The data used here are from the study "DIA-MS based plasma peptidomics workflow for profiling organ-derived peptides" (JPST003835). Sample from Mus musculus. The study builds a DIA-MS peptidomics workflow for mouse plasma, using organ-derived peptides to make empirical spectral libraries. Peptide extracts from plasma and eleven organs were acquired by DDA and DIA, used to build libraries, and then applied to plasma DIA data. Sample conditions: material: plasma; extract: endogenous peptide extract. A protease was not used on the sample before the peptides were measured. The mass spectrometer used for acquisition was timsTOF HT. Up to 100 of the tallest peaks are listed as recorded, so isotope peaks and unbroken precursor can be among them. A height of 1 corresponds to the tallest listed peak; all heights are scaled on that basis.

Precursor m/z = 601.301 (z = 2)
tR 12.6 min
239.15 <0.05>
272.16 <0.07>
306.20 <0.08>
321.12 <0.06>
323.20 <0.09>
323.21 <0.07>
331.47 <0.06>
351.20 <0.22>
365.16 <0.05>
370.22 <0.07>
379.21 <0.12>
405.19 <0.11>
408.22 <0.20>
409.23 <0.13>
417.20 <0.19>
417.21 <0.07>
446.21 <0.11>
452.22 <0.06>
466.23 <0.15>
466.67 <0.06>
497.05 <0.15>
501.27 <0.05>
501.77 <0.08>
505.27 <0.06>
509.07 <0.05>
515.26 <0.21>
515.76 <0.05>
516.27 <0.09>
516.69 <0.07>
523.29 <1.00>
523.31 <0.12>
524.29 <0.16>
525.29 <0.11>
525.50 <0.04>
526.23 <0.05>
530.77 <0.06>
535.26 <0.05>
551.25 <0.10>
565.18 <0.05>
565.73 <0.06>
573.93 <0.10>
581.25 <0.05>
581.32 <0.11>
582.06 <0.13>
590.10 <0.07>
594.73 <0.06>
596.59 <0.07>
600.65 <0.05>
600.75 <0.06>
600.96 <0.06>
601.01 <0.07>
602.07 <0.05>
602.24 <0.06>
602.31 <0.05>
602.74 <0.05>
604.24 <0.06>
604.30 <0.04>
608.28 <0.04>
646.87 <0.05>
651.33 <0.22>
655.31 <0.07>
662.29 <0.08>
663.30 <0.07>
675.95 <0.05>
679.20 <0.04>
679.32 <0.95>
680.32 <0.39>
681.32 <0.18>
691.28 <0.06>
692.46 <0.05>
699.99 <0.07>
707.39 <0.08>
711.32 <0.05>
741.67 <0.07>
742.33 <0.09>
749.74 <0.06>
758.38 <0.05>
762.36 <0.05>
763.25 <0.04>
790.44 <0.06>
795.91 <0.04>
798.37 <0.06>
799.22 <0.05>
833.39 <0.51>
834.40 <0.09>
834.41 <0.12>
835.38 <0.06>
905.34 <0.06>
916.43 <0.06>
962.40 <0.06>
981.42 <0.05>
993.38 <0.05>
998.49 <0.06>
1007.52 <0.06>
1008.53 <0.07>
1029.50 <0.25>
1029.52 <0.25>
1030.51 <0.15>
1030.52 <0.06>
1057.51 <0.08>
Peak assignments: y3 272.16; y4-H2O 351.20; b4-H2O 405.19; int(PGPVG) 408.22; b9^2+ 417.20; b11^2+ 515.26; b11^2+ isotope 515.76; y6 523.29; y6 isotope 524.29; b12-NH3^2+ 535.26; b5 551.25; b6 608.28; b7-NH3 662.29; b7 679.32; b7 isotope 680.32; b7 2nd isotope 681.32; b9 833.39; b9 isotope 834.40; b11 1029.50; b11 isotope 1030.51
Rank 1: LHGDQGAPGPVGP
Posterior probability: 99%
Mods: none
Theoretical neutral mass: 1200.5887 Da
Share of listed intensity explained: 46%
Cleavages seen: 6 of 12